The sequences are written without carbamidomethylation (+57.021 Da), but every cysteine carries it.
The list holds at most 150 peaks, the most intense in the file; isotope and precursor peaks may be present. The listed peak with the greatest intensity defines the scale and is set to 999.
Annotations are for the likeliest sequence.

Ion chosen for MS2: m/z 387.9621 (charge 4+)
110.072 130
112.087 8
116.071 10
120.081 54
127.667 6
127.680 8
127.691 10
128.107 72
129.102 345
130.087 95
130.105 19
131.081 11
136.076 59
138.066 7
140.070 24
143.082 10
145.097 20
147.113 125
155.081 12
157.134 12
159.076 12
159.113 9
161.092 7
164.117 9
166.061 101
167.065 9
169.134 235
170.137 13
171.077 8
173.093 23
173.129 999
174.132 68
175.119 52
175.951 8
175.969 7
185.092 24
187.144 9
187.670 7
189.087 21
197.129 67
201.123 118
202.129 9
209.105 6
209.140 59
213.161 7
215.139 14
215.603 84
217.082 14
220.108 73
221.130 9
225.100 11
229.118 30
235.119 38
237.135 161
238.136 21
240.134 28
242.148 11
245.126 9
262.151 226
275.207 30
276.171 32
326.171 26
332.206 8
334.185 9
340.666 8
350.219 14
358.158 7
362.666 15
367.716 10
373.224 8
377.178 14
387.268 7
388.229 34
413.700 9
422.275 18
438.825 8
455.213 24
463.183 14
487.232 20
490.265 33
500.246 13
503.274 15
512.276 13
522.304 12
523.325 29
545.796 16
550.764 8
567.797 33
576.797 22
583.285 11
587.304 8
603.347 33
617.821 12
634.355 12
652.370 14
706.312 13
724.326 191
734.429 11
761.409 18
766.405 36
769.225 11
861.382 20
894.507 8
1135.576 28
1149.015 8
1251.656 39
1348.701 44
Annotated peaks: y1 +K 147.11, y2 +K 275.21, y3 +F 422.28, y4 +T 523.33, y5 +E 652.37, y6 +N 766.41, y7 +K 894.51, y8 2+ +E 512.28, y9 2+ +E 576.80, y10 +V 1251.66, y11 +P 1348.70, b2 +SL 201.12, y1-H2O 129.10, y1-NH3 130.09, y5-H2O 634.36, y8-H2O 2+ 503.27, y9-H2O 2+ 567.80, y10-NH3 2+ 617.82, a2 173.13, internal PV-CO 169.13, internal PV 197.13, internal VE 229.12, internal FK 276.17, internal PVE 326.17, internal VEE 358.16, internal PVEE 455.21, imm(F) 120.08, y1-H2O iso1 130.11, internal PV-CO iso1 170.14, a2 iso1 174.13, b2 iso1 202.13
Candidates:
* SLPVEEKNETFKK, confident
Modified residues: none
Chemical formula: C69H113N17O23
Error: -0.1 ppm
Share of listed intensity explained: 55%
Backbone bonds with an ion: 11 of 12
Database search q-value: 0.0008
Neutral mass: 1547.819 Da
Residues whose order the peaks leave open: S1-L2

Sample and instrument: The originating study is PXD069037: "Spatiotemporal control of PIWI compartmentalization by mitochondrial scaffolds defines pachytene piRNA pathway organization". In terms of species, the sample is from Mus musculus. Conditions of this sample: material: testis; genotype: wild type; time: adult; extract: immunoprecipitate. The sample was digested using trypsin. The experiment used Q Exactive as its mass spectrometer. Fragment peaks have been charge-reduced to 1+ wherever their charge could be determined.